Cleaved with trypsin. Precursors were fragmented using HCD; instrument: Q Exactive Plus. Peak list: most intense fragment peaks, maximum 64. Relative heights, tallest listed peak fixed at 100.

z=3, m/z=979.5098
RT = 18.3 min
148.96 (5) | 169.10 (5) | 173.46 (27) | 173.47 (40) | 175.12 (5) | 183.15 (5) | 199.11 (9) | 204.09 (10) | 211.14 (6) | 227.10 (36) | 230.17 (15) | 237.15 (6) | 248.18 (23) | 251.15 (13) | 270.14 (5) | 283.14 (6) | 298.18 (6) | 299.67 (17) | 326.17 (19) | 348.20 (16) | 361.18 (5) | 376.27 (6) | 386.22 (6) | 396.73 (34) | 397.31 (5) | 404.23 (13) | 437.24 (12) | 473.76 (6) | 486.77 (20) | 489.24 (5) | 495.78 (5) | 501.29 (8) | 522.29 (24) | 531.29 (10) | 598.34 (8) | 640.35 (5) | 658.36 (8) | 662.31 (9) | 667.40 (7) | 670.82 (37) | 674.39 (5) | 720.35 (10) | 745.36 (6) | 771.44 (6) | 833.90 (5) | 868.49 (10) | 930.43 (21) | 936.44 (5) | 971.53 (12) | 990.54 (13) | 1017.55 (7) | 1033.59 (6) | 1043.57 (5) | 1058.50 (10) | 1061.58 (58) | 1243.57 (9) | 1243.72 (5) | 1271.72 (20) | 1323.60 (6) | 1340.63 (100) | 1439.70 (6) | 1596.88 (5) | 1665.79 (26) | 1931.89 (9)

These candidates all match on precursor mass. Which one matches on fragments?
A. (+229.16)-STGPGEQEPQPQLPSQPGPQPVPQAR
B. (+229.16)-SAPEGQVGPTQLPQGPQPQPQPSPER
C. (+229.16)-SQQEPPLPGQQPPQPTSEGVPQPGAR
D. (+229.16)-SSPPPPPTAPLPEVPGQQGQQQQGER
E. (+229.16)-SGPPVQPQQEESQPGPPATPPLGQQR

(+229.16)-SSPPPPPTAPLPEVPGQQGQQQQGER (D). The matched b and y ions number 2 for A, 1 for B, 1 for C, 19 for D and 3 for E.

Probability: 0.99
Ions assigned: 169.10 -> internal-AP; 175.12 -> y1; 183.15 -> internal-PL-CO; 199.11 -> internal-PT; 211.14 -> internal-PL; 227.10 -> internal-PE; 230.17 -> cleaved tag; 270.14 -> internal-PTA; 283.14 -> internal-PGQ; 326.17 -> internal-PEV; 361.18 -> y3; 386.22 -> b2-H2O; 404.23 -> b2; 437.24 -> internal-PLPE; 489.24 -> y4; 501.29 -> b3; 598.34 -> b4; 662.31 -> y12-NH3^2+; 670.82 -> y12^2+; 720.35 -> y13^2+; 745.36 -> y6; 930.43 -> y8; 990.54 -> b8; 1033.59 -> a9; 1043.57 -> b9-H2O; 1058.50 -> y9; 1061.58 -> b9; 1243.57 -> y11; 1243.72 -> a11; 1271.72 -> b11; 1323.60 -> y12-NH3; 1340.63 -> y12; 1439.70 -> y13; 1596.88 -> b14; 1665.79 -> y15